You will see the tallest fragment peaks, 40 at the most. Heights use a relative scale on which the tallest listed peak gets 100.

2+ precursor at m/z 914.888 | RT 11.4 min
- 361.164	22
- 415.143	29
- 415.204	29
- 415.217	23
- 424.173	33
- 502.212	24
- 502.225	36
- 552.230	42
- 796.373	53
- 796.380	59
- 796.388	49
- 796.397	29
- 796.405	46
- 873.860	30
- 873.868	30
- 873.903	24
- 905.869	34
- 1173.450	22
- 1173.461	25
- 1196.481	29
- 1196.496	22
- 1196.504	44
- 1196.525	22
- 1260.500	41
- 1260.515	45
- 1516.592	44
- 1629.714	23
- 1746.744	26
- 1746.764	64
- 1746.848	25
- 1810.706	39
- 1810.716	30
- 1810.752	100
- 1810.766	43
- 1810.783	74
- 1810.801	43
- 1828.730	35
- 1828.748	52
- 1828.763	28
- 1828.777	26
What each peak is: 796.380 (y6); 905.869 (prec-H2O++); 1173.461 (y9); 1196.504 (y10-CH4SO); 1260.500 (y10); 1516.592 (b13-H2O); 1828.763 (prec)
Candidates, best first: {"QPTNQSM(ox)DDTREDIY": "60%"}
Neutral mass: 1827.761 Da

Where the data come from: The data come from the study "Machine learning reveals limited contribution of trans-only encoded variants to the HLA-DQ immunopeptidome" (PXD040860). The sample is from Homo sapiens. HLA-DQ-bound peptides were purified with an HLA-DQ-specific antibody from 16 HLA-homozygous B lymphoblastoid cell lines covering 14 frequent HLA-DQ molecules. The data were used to train and evaluate a peptide presentation predictor and to test whether trans-only HLA-DQ alpha/beta variants contribute to the HLA-DQ immunopeptidome. Each cell line's eluate was fractionated by reversed-phase HPLC, and each fraction was run separately. Sample details: run type: fraction series; strain: IHW09084; material: HLA-homozygous B lymphoblastoid cells; medium: RPMI with 15% fetal bovine serum and sodium pyruvate; extract: HLA-DQ-bound peptides (SPVL3 antibody affinity eluate); fraction: RP-HPLC fraction 19. The analysis was done without digesting the sample with a protease. Acquired on TripleTOF 5600.